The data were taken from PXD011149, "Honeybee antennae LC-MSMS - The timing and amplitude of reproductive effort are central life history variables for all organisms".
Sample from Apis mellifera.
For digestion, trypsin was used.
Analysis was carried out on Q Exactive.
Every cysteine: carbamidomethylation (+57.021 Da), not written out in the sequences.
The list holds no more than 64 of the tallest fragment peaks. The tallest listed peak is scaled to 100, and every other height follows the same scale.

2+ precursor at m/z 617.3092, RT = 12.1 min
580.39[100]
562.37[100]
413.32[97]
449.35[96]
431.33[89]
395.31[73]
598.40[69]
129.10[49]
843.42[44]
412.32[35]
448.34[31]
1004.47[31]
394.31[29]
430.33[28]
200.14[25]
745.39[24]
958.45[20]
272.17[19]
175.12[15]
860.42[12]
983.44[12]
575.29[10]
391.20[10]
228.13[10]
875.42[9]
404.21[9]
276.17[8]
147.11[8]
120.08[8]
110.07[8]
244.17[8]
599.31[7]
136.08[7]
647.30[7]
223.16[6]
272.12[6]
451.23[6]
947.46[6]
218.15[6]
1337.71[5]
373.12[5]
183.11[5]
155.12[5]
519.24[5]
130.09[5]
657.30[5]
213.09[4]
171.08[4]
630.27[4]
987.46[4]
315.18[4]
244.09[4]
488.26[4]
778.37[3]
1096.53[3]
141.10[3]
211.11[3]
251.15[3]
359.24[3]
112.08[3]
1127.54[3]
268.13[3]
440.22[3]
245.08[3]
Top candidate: FKDPVQDGEAK (0.90)
Explained intensity: 17% | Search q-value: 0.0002 | Protein match: H(+)-transporting two-sector ATPase (551093, A0A7M7II03) | Protein positions: 585-595 | Protein's organism: Apis mellifera | Precursor neutral mass: 1232.604 Da | Stretches of unproven order: F1-K2, G8-E9
Peak labels:
- F immonium, 120.08
- y1-18, 129.10
- y1-17, 130.09
- y1, 147.11
- y2-18, 200.14
- y2, 218.15
- b2, 276.17
- b3, 391.20
- y4, 404.21
- b4, 488.26
- y5, 519.24
- y6-17, 630.27
- y6, 647.30
- y8, 843.42
- y9, 958.45